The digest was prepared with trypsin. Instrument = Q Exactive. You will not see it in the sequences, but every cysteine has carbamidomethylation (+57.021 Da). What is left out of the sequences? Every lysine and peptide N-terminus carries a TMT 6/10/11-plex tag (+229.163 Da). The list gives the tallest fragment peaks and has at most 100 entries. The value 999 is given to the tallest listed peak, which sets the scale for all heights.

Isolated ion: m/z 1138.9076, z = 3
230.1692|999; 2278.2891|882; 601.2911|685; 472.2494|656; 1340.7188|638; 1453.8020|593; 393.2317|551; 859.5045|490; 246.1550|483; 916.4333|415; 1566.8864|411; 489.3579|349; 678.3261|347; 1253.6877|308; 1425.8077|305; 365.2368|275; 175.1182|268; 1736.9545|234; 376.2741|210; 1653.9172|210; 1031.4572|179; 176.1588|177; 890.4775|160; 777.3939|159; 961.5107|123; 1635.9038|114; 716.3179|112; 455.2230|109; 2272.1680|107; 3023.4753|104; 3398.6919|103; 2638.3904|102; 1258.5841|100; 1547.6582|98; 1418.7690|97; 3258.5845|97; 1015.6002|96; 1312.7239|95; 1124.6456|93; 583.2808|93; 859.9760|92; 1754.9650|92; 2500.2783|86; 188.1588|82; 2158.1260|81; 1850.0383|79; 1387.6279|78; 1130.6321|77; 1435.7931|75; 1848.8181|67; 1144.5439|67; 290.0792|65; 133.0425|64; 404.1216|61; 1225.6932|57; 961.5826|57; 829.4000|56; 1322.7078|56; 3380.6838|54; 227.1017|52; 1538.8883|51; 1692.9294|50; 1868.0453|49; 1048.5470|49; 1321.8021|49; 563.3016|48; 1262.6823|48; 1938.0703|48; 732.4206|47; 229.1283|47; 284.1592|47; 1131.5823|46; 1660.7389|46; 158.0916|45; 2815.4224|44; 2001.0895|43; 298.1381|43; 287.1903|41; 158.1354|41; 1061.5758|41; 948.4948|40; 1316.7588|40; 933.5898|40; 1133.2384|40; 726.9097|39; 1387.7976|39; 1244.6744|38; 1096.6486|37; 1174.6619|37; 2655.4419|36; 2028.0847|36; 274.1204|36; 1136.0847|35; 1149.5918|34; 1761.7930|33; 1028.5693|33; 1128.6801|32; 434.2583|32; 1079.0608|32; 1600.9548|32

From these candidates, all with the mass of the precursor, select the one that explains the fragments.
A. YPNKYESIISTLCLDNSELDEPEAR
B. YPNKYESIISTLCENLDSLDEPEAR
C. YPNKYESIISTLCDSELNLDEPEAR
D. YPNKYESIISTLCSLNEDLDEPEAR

YPNKYESIISTLCENLDSLDEPEAR, candidate B. Count of matched b and y ions: 22 for A, 28 for B, 22 for C and 22 for D.

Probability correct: 99%
Interpreted peaks:
m/z 133.0425: Imm-C(cam)
m/z 158.0916: y1-NH3+
m/z 175.1182: y1+
m/z 227.1017: int(EP)
m/z 229.1283: y2-NH3+
m/z 230.1692: tag ion
m/z 246.1550: y2+
m/z 274.1204: int(LC)
m/z 290.0792: int(CE)
m/z 298.1381: int(PEA)
m/z 365.2368: a1+
m/z 393.2317: b1+
m/z 404.1216: int(CEN)
m/z 455.2230: y4-NH3+
m/z 472.2494: y4+
m/z 583.2808: y5-H2O+
m/z 601.2911: y5+
m/z 716.3179: y6+
m/z 732.4206: int(PNKY)
m/z 829.4000: y7+
m/z 916.4333: y8+
m/z 933.5898: a4+
m/z 948.4948: int(PNKYES)
m/z 961.5826: b4+
m/z 1031.4572: y9+
m/z 1079.0608: b14++
m/z 1096.6486: a5+
m/z 1124.6456: b5+
m/z 1133.2384: p-NH3+++
m/z 1136.0847: b15++
m/z 1144.5439: y10+
m/z 1225.6932: a6+
m/z 1253.6877: b6+
m/z 1258.5841: y11+
m/z 1312.7239: a7+
m/z 1322.7078: b7-H2O+
m/z 1340.7188: b7+
m/z 1387.6279: y12+
m/z 1425.8077: a8+
m/z 1435.7931: b8-H2O+
m/z 1453.8020: b8+
m/z 1538.8883: a9+
m/z 1547.6582: y13+
m/z 1566.8864: b9+
m/z 1635.9038: b10-H2O+
m/z 1653.9172: b10+
m/z 1660.7389: y14+
m/z 1736.9545: b11-H2O+
m/z 1754.9650: b11+
m/z 1761.7930: y15+
m/z 1848.8181: y16+
m/z 1850.0383: b12-H2O+
m/z 1868.0453: b12+
m/z 2028.0847: b13+
m/z 3023.4753: b22-NH3+